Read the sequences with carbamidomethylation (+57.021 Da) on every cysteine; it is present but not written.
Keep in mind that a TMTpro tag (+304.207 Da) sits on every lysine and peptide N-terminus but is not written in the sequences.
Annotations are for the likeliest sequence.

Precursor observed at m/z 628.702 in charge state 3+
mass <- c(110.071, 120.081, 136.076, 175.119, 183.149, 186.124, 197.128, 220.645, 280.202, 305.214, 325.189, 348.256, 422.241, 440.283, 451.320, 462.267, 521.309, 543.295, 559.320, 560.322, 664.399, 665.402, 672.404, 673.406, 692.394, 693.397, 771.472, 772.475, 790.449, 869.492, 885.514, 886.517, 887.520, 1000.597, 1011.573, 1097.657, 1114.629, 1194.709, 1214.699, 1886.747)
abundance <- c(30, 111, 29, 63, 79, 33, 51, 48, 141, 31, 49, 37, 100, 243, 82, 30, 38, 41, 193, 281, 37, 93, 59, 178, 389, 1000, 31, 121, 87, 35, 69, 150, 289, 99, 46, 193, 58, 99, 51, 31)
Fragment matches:
* 175.119 = y1
* 462.267 = y4
* 559.320 = y5
* 672.404 = y6
* 771.472 = y7
* 885.514 = y8
* 692.394 = b3
* 664.399 = a3
* 136.076 = imm Y
* 305.214 = whole tag
Candidate sequences:
1. Q[-17.0265]IYPPINVLPSLSR (prob. 0.70)

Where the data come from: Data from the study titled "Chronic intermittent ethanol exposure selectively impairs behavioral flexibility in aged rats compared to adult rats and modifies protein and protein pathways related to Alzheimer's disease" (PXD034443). The origin of the sample is Rattus norvegicus. Digest: trypsin. MS instrument: Q Exactive HF.